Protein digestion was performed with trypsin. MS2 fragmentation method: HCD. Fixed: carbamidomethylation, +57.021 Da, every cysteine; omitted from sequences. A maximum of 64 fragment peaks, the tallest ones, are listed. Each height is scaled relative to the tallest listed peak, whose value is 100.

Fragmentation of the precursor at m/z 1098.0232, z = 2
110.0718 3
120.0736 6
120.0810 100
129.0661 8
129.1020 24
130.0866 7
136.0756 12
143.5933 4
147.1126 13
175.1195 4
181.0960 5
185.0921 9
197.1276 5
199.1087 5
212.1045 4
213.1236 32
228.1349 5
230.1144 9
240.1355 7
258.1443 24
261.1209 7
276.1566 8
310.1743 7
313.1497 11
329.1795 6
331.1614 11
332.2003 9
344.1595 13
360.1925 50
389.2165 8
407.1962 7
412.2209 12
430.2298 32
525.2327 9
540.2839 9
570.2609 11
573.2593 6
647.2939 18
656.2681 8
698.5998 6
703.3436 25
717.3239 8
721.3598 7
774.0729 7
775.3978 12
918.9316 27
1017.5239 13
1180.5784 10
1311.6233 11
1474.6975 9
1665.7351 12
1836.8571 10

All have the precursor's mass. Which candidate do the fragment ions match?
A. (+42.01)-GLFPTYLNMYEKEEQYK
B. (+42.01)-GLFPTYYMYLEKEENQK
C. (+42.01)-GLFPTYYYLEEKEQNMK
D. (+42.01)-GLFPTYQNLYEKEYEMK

Candidate B: (+42.01)-GLFPTYYMYLEKEENQK. The b and y ions that match come to 6 for A, 11 for B, 6 for C and 7 for D.

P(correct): 0.99
Explained peaks:
m/z 147.1126: y1
m/z 389.2165: y3
m/z 647.2939: y5
m/z 775.3978: y6
m/z 1017.5239: y8
m/z 1180.5784: y9
m/z 1311.6233: y10
m/z 1474.6975: y11
m/z 213.1236: b2
m/z 360.1925: b3
m/z 721.3598: b6
m/z 129.1020: y1-H2O
m/z 130.0866: y1-NH3
m/z 258.1443: y2-NH3
m/z 540.2839: b5-H2O
m/z 703.3436: b6-H2O
m/z 332.2003: a3
m/z 181.0960: PT-H2O internal
m/z 199.1087: PT internal
m/z 525.2327: PTYY internal
m/z 120.0810: imm F
m/z 136.0756: imm Y